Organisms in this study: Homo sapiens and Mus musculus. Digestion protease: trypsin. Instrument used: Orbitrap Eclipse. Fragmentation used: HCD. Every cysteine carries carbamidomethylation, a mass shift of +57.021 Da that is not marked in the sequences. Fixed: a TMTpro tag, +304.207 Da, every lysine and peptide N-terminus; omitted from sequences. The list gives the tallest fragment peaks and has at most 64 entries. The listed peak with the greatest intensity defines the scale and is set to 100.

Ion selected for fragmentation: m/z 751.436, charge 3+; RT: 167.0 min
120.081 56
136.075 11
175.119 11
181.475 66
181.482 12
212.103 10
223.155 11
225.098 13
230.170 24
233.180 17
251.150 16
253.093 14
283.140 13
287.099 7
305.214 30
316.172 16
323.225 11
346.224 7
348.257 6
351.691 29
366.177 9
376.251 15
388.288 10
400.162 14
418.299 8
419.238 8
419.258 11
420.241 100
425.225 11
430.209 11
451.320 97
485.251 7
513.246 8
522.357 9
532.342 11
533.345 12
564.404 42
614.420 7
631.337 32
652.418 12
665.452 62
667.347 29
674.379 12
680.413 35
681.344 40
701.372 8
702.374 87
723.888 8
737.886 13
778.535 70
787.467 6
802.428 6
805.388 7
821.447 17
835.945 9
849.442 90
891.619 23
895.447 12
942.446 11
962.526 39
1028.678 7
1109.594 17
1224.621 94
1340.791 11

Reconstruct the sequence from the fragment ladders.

The precursor sits at m/z 751.436 with charge 3+, so the neutral mass is 2251.286 Da.

The y series goes from the C-terminus, and its starting value is water plus a proton (19.018):
y1 451.320: +432.302 = K(+304.21)
y2 564.404: +113.084 = L/I
y3 665.452: +101.048 = T
y4 778.535: +113.083 = L/I
y5 891.619: +113.084 = L/I
y6 1028.678: +137.059 = H
Step from the final y ion to the whole peptide (MH+): 1223.62 = residues not identified by this step

b series, N-terminal end first, starting from the mass of a proton (1.007):
b1 420.241: +419.234 = D with the terminal +304.21
b3 631.337: +211.096 = tentatively N + P, order unknown
b4 702.374: +71.037 = A
b5 849.442: +147.068 = F
b6 962.526: +113.084 = L/I
b7 1109.594: +147.068 = F
b8 1224.621: +115.027 = D

Combined: D{211.096}AFLFDHLLTLK. These steps give only the mass of each gap. L stands for leucine or isoleucine, which have the same mass.

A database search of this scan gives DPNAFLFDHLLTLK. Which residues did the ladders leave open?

211.096 Da is PN, whose residues add up to 211.096.
Peptide mass: 2251.286 Da (calculated).

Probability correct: 99%
Annotation: 120.081 [Imm-F] | 212.103 [PN internal] | 223.155 [HL-CO internal] | 225.098 [DH-CO internal] | 251.150 [HL internal] | 253.093 [DH internal] | 283.140 [PNA internal] | 305.214 [tag ion] | 366.177 [DHL internal] | 400.162 [FDH internal] | 420.241 [b1] | 430.209 [PNAF internal] | 451.320 [y1] | 513.246 [LFDH internal] | 564.404 [y2] | 631.337 [b3] | 665.452 [y3] | 674.379 [a4] | 681.344 [b9 2+] | 702.374 [b4] | 737.886 [b10 2+] | 778.535 [y4] | 821.447 [a5] | 835.945 [b12-H2O 2+] | 849.442 [b5] | 891.619 [y5] | 962.526 [b6] | 1028.678 [y6] | 1109.594 [b7] | 1224.621 [b8]